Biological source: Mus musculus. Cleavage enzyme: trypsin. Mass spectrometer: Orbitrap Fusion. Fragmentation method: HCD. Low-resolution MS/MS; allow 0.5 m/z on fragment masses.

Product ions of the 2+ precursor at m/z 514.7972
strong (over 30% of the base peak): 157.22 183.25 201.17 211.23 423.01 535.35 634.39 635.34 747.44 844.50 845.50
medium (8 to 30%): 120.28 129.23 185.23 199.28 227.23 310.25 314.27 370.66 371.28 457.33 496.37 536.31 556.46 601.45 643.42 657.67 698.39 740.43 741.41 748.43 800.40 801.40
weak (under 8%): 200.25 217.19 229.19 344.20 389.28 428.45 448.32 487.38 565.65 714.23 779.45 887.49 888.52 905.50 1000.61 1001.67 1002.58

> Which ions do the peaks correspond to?
a2+ at 157.22; b2+ at 185.23; y7++ at 423.01; y3+ at 448.32; y4+ at 535.35; y4+ isotope at 536.31; y5+ at 634.39; y5+ isotope at 635.34; y6+ at 747.44; y6+ isotope at 748.43; y7+ at 844.50; y7+ isotope at 845.50

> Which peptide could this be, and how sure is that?
ALPLVSWSR, very high, 99%

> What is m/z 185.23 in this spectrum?
It is b2+ at m/z 185.23: the first 2 residues (AL), charge 1+.

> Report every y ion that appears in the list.
y3, y4, y5, y6 and y7.

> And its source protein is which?
Rho guanine nucleotide exchange factor 15 (Arhgef15, Q5FWH6), residues 633 to 641.

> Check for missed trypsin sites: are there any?
Count: 0.